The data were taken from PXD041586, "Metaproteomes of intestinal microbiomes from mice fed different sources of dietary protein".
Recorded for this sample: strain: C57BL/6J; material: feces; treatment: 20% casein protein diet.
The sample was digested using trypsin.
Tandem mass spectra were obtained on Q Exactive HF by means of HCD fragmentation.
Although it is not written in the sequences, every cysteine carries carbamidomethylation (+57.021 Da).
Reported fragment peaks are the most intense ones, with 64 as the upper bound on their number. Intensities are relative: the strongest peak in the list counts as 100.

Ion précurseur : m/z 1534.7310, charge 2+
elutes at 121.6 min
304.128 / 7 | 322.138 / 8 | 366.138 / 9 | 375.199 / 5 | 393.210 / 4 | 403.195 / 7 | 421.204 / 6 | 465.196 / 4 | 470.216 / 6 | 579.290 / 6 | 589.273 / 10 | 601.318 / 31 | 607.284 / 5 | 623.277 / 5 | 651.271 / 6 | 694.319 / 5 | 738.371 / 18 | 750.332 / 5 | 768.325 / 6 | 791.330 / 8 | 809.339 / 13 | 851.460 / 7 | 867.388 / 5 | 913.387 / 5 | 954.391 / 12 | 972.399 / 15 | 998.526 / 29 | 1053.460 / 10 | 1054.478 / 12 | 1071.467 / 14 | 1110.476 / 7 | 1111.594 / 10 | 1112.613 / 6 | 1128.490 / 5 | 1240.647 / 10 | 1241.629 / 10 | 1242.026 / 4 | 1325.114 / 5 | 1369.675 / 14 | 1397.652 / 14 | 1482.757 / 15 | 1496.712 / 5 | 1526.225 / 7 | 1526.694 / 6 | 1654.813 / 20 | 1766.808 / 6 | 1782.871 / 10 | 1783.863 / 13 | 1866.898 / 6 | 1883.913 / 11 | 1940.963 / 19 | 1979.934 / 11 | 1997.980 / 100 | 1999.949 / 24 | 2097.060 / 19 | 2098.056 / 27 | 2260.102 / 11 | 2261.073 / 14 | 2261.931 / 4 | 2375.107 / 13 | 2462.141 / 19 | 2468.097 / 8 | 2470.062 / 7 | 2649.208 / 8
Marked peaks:
* 1997.980 = y(19)
* 601.318 = y(6)
* 998.526 = y(9)
* 2098.056 = y(20) iso1
* 1654.813 = y(15)
* 2097.060 = y(20)
* 2462.141 = y(23)
* 1940.963 = y(18)
* 738.371 = y(7)
* 972.399 = b(8)
* 1482.757 = y(13)
* 1071.467 = b(9)
* 1369.675 = y(12)
* 2375.107 = y(22)
* 809.339 = b(7)
* 1783.863 = y(16) iso1
* 954.391 = b(8)-H2O
* 1883.913 = y(17)
* 2260.102 = y(21)
* 1979.934 = y(19)-H2O
* 1782.871 = y(16)
* 1111.594 = y(10)
* 589.273 = b(5)-H2O
* 1240.647 = y(11)
* 1053.460 = b(9)-H2O
* 2468.097 = b(22)
* 791.330 = b(7)-H2O
* 322.138 = b(3)
* 1526.225 = precursor-NH3^2
* 403.195 = b(4)-H2O
* 851.460 = y(8)
* 304.128 = b(3)-H2O
* 1110.476 = b(10)-H2O
* 579.290 = a(5)
* 1866.898 = y(17)-NH3
* 421.204 = b(4)
* 1128.490 = b(10)
* 607.284 = b(5)
* 694.319 = b(6)
* 465.196 = internal-SDYV
* 393.210 = a(4)
Call: YGTVWSDYVGGTQGDLEEIFLHPGESVI 99%
Formula: C140H202N32O46; Precursor mass error: +0.8 ppm; Cleavages seen: 19 of 27; Neutral mass: 3067.447 Da; Termini: one end was not made by the enzyme